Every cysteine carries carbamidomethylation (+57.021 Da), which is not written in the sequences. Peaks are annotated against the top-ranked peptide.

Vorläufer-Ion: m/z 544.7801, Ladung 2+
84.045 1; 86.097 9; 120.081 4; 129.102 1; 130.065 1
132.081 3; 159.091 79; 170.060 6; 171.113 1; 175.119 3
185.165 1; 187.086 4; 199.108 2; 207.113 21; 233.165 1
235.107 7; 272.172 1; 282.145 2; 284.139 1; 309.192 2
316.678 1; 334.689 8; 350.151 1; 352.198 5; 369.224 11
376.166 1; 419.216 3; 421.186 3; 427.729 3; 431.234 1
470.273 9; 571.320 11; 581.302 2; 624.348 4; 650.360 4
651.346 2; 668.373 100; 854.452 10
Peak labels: 120.081 [imm(F)], 159.091 [imm(W)], 171.113 [int(PT-CO)], 175.119 [y1], 199.108 [int(PT)], 207.113 [a2], 235.107 [b2], 272.172 [y2], 284.139 [int(WP)], 334.689 [y6++], 352.198 [y3-NH3], 369.224 [y3], 419.216 [y7-NH3++], 421.186 [b3], 427.729 [y7++], 470.273 [y4], 571.320 [y5], 650.360 [y6-H2O], 651.346 [y6-NH3], 668.373 [y6], 854.452 [y7]
Candidate: SFWPTTPPR
Probability correct: 99%
Precursor mass error: +0.5 ppm | Explained intensity: 87% | Backbone bonds with an ion: 7 of 8 | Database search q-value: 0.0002 | Order not fixed by the main ion series: S1-F2

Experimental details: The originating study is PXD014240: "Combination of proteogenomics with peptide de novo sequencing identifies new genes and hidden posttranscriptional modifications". Origin (species): Sordaria macrospora. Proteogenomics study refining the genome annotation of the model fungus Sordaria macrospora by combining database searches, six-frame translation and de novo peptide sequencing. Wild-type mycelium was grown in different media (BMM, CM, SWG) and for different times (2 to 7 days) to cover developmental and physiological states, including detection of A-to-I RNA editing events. Conditions of this sample: strain: R19027 (wild type); genotype: wild type; genome: PRJNA391581; material: mycelium; time: 7 days; medium: BMM liquid medium; method: trypsin digestion, pH 8. The enzyme used for digestion was trypsin.